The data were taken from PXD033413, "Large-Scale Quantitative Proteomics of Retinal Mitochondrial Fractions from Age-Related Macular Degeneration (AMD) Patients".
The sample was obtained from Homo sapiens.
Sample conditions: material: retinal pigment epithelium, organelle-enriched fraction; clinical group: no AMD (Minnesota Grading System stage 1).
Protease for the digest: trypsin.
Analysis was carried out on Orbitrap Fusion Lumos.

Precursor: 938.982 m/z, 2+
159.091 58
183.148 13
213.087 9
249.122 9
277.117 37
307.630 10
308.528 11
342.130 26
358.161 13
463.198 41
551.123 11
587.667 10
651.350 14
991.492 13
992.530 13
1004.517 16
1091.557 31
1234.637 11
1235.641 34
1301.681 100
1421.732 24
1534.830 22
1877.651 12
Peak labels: 1004.517 is y8, 1091.557 is y9 +S, 1301.681 is y11 +PI, 651.350 is y11^2, 277.117 is b2 +FE, 463.198 is b3 +W, 249.122 is a2, 159.091 is immonium W
ID: FEWLPISSWNQQITK
Chance of being right: 90%
Also possible: n/a
Modifications: none | Monoisotopic mass: 1875.9519 Da | Intensity explained: 57% | Backbone bonds with an ion: 5 of 14 | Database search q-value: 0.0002 | Precursor neutral mass: 1875.949 Da